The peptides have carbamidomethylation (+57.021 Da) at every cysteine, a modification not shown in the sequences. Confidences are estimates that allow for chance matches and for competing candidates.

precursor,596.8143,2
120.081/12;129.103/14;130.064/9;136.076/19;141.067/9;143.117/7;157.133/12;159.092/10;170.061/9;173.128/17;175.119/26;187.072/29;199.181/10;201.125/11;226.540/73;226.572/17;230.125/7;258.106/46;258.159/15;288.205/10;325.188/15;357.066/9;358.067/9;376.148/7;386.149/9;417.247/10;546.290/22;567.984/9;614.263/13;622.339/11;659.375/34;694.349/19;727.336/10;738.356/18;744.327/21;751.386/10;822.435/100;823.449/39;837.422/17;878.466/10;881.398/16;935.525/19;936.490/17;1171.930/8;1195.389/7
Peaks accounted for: 136.076 (imm(Y)), 175.119 (y1), 187.072 (b2), 258.106 (b3), 288.205 (y2), 417.247 (y3), 546.290 (y4), 659.375 (y5), 822.435 (y6), 935.525 (y7)
Assignment: ADAIYIEEIR
Reliability: 99%
Monoisotopic mass: 1191.6136 Da | Error: +0.4 ppm | Matched intensity: 38% | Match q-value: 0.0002 | Neutral mass: 1191.614 Da

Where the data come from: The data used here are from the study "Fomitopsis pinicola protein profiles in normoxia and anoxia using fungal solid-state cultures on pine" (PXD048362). In terms of species, the sample is from Fomitopsis pinicola. Digestion of the proteins employed trypsin. Instrument used: Orbitrap Exploris 480.